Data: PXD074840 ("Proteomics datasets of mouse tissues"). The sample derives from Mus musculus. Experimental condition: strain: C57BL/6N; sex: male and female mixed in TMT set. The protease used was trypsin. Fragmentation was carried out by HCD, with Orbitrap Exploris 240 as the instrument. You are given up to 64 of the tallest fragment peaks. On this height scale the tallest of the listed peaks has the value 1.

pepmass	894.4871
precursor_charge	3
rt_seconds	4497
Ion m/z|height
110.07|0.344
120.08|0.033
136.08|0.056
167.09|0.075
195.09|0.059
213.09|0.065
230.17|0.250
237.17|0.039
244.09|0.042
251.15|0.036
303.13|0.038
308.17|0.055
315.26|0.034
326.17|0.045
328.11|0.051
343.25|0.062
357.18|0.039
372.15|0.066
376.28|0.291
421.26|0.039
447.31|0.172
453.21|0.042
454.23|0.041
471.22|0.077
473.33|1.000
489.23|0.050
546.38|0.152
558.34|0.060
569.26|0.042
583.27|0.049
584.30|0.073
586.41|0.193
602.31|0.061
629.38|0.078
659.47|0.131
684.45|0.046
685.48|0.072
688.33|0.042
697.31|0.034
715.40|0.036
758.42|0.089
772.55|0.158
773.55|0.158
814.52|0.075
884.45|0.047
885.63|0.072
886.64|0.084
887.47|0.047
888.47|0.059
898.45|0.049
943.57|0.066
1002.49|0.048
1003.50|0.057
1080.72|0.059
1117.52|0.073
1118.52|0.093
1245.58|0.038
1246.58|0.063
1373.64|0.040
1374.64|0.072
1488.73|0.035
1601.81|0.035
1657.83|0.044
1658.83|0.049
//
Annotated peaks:
* 376.28 = y1
* 473.33 = y2
* 237.17 = y2(2+)
* 586.41 = y3
* 685.48 = y4
* 814.52 = y5
* 943.57 = y6
* 303.13 = b4
* 489.23 = b6
* 602.31 = b7
* 715.40 = b8
* 372.15 = b5-H2O
* 471.22 = b6-H2O
* 584.30 = b7-H2O
* 326.17 = PDL internal
* 328.11 = DPD internal
* 357.18 = DLQ internal
* 454.23 = PDLQ internal
* 583.27 = PDLQE internal
* 697.31 = PDLQEN internal
* 230.17 = whole tag
Possible sequences: {"SSGASVLIVDPDLQENLEEVLPK[TMT6plex]": "fairly confident"}
Modified residues: a TMT 6/10/11-plex tag on K23
Theoretical neutral mass: 2680.4374 Da
Mass error: +0.8 ppm
Intensity explained: 46%
Protein: Long-chain fatty acid transport protein 5 (Slc27a5, Q4LDG0)
Measured neutral mass: 2680.439 Da
Order not shown by the fragments: S1-A4, S5-V6, V9-L17